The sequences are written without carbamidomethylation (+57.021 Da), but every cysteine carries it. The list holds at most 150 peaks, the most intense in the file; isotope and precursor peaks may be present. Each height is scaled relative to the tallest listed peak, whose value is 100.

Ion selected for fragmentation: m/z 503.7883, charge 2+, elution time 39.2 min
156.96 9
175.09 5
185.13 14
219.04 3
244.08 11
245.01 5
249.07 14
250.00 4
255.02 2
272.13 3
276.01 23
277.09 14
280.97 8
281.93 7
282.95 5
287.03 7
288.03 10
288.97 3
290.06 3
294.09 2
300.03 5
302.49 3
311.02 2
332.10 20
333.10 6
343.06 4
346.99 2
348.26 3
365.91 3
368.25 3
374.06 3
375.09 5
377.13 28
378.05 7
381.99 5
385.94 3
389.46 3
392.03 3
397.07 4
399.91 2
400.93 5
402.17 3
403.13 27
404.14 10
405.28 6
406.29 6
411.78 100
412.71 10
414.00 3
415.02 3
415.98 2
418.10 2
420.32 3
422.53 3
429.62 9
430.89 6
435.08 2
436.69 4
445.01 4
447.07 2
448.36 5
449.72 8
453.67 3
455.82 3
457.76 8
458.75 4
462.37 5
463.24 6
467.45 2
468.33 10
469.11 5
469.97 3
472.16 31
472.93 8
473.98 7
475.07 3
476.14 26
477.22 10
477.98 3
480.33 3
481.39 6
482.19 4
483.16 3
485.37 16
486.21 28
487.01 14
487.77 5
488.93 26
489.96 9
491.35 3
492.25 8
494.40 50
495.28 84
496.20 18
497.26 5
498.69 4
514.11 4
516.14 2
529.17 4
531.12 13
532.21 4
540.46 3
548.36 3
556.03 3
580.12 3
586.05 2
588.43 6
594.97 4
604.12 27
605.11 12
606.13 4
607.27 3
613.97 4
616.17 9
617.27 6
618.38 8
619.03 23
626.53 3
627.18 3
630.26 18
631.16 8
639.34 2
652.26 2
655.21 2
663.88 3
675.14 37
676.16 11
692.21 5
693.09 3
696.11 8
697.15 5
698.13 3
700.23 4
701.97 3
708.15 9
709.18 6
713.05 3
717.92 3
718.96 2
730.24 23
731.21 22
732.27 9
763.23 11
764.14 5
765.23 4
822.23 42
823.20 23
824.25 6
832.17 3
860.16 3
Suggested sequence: ALFAQVTTR, firm
Modifications: none | Matched intensity: 39% | Bond coverage: 7 of 8 | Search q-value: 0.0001
Explained peaks: y2 +TR = 276.01; y3 +T = 377.13; y4 +V = 476.14; y5 +Q = 604.12; y6 +A = 675.14; y7 +F = 822.23; y7++ = 411.78; y8++ +L = 468.33; b2 +AL = 185.13; b3 +F = 332.10; b4 +A = 403.13; b5 +Q = 531.12; b6 +V = 630.26; b5-NH3 = 514.11; a2 or y1-H2O = 156.96; prec-H2O++ = 494.40; y3 M+1 = 378.05; b4 M+1 = 404.14; y4 M+1 = 477.22; b5 M+1 = 532.21; y5 M+1 = 605.11; b6 M+1 = 631.16; y6 M+1 = 676.16; y7 M+1 = 823.20

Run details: Protease for the digest: trypsin. Fragmentation: CID. Fragments were measured at unit resolution, so match them within 0.5 m/z.